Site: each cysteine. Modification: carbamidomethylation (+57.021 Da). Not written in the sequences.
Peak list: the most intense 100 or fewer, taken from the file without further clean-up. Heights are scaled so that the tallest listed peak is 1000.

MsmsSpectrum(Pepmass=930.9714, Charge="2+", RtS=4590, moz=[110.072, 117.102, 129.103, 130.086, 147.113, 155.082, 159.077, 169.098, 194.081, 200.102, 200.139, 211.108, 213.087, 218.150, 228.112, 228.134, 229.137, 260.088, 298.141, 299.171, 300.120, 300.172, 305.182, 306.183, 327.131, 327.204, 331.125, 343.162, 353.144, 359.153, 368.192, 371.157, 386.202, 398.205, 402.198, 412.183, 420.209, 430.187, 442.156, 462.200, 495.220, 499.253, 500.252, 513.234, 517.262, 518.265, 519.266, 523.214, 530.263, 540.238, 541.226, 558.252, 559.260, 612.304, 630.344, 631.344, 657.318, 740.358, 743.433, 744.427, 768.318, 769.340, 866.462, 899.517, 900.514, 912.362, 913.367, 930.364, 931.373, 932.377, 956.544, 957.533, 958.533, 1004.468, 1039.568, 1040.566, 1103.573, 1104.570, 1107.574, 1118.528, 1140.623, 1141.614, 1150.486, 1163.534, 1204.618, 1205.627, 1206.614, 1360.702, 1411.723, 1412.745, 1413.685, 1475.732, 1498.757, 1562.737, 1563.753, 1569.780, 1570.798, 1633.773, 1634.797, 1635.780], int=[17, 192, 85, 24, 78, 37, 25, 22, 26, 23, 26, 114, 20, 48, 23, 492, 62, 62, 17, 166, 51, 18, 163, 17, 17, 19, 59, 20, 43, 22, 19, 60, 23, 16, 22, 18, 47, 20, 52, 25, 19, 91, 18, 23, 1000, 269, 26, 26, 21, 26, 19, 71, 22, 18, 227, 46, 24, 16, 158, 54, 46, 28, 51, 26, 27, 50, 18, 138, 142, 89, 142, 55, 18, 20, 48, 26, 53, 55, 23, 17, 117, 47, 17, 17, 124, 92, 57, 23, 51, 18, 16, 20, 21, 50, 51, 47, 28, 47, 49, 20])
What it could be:
* VQASGDVTM(+15.99)GGVLLPDSAK - 99%
Calculated mass: 1859.9299 Da; Error: -0.9 ppm; Matched intensity: 68%; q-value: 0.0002; Observed mass: 1859.928 Da
Fragment annotation:
| m/z | ion |
|---|---|
| 147.113 | y_1 |
| 218.150 | y_2 |
| 305.182 | y_3 |
| 420.209 | y_4 |
| 517.262 | y_5 |
| 630.344 | y_6 |
| 743.433 | y_7 |
| 899.517 | y_9 |
| 956.544 | y_10 |
| 1103.573 | y_11 |
| 1204.618 | y_12 |
| 1475.732 | y_15 |
| 228.134 | b_2 |
| 299.171 | b_3 |
| 386.202 | b_4 |
| 558.252 | b_6 |
| 657.318 | b_7 |
| 129.103 | y_1-H2O |
| 130.086 | y_1-NH3 |
| 402.198 | y_4-H2O |
| 499.253 | y_5-H2O |
| 1140.623 | y_12-CH4SO |
| 211.108 | b_2-NH3 |
| 368.192 | b_4-H2O |
| 540.238 | b_6-H2O |
| 541.226 | b_6-NH3 |
| 740.358 | b_8-H2O |
| 200.139 | a_2 |
| 159.077 | int AS |
| 200.102 | int QA |
| 213.087 | int PD |
| 260.088 | int SGD |
| 300.120 | int PDS |
| 327.204 | int GGVL |
| 331.125 | int ASGD |
| 359.153 | int SGDV |
| 371.157 | int PDSA |
| 229.137 | b_2 isotope |
| 300.172 | b_3 isotope |
| 306.183 | y_3 isotope |
| 500.252 | y_5-H2O isotope |
| 518.265 | y_5 isotope |
| 519.266 | y_5 2nd isotope |
| 559.260 | b_6 isotope |
| 631.344 | y_6 isotope |
| 900.514 | y_9 isotope |
| 1104.570 | y_11 isotope |
| 1205.627 | y_12 isotope |

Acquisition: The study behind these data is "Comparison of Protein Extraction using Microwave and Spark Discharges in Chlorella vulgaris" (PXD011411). In terms of species, the sample is from Chlorella vulgaris. Pellets bead-homogenised in TRIS/NaCl/TCEP buffer with CHAPS rinse; acetone precipitation, TCEP reduction, iodoacetamide alkylation, trypsin digestion, C18 stage-tip desalting; nano-LC reversed-phase C18 245 min gradient on Q Exactive, DDA Top10 HCD, label-free. The digest was prepared with trypsin. The spectra come from Q Exactive, and fragmentation was by HCD.